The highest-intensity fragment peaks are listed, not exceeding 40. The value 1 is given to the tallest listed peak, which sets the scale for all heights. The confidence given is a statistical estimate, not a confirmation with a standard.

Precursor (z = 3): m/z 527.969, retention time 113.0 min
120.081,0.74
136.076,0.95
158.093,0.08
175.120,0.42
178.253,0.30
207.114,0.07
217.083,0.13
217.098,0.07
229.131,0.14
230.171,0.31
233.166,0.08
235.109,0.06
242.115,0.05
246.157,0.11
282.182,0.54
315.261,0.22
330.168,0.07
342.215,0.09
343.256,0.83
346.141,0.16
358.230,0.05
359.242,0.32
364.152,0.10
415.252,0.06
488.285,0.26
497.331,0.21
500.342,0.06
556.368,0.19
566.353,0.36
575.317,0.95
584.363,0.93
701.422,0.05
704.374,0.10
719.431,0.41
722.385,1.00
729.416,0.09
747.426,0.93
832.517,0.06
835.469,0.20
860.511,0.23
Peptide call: (tmt)-LPGSYLFSEIAR
How sure: very strong
Modified residues: a TMT 6/10/11-plex tag on the N-terminus
Chemical formula: C71[13C]4H117N16[15N]O20
Theoretical neutral mass: 1580.8765 Da
Intensity explained: 90%
From protein: LL-diaminopimelate aminotransferase (dapL, Q18T09)
Precursor neutral mass: 1580.885 Da
Order taken from the database: P2-G3
Assigned peaks: y1 = 175.12, y2 = 246.16, y3 = 359.24, y4 = 488.29, y5 = 575.32, y6 = 722.39, y7 = 835.47, b1 = 343.26, b3 = 497.33, b4 = 584.36, b5 = 747.43, b6 = 860.51, y1-NH3 = 158.09, y2-NH3 = 229.13, y3-NH3 = 342.22, y6-H2O = 704.37, b4-H2O = 566.35, b5-H2O = 729.42, a1 = 315.26, a4 = 556.37, a5 = 719.43, a6 = 832.52, internal FS-CO = 207.11, internal SE = 217.08, internal FS-H2O = 217.10, internal FS = 235.11, internal PGS = 242.12, internal SEI = 330.17, internal FSE-H2O = 346.14, internal FSE = 364.15, imm. F = 120.08, imm. Y = 136.08, intact tag = 230.17

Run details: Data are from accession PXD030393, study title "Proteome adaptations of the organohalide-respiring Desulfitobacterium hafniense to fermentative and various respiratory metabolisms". Origin (species): Desulfitobacterium hafniense DCB-2. The sample: strain: DCB-2; material: cells; extract: OFF-Gel peptide fraction; fraction: 05. Cleavage enzyme: trypsin. The instrument in this experiment was Orbitrap Fusion Lumos; ions were fragmented by HCD.